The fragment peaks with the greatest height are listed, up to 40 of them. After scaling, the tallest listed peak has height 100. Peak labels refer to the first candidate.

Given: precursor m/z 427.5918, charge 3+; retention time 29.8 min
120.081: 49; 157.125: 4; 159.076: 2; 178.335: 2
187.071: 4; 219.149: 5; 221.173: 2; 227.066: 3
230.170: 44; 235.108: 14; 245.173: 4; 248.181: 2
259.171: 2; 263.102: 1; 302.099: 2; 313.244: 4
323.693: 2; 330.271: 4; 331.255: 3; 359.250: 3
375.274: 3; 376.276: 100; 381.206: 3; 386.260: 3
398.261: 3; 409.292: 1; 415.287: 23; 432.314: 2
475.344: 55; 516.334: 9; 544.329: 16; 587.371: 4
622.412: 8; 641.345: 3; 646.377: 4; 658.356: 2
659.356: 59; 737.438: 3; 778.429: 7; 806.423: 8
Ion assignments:
  376.276 y1
  475.344 y2
  622.412 y3
  737.438 y4
  415.287 b2
  544.329 b3
  659.356 b4
  806.423 b5
  359.250 y1-NH3
  398.261 b2-NH3
  641.345 b4-H2O
  330.271 a1
  516.334 a3
  778.429 a5
  159.076 internal-GE-CO
  187.071 internal-GE
  235.108 internal-DF-CO
  263.102 internal-DF
  302.099 internal-GED
  120.081 imm F
  230.170 cleaved tag
Possible peptides:
#1 K[+229.1629]GEDFVK[+229.1629] - 80%
#2 [+229.1629]-KGEDFVK[+229.1629] - 5%
#3 something unlisted - 15%
The peaks do not settle the modification site.
Taxon: Homo sapiens

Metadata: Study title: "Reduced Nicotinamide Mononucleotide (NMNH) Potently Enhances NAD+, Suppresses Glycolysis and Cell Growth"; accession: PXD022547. Sample source (organism): Homo sapiens. The proteins were cleaved with trypsin. The measurements used Orbitrap Fusion Lumos as the mass spectrometer and HCD for fragmentation.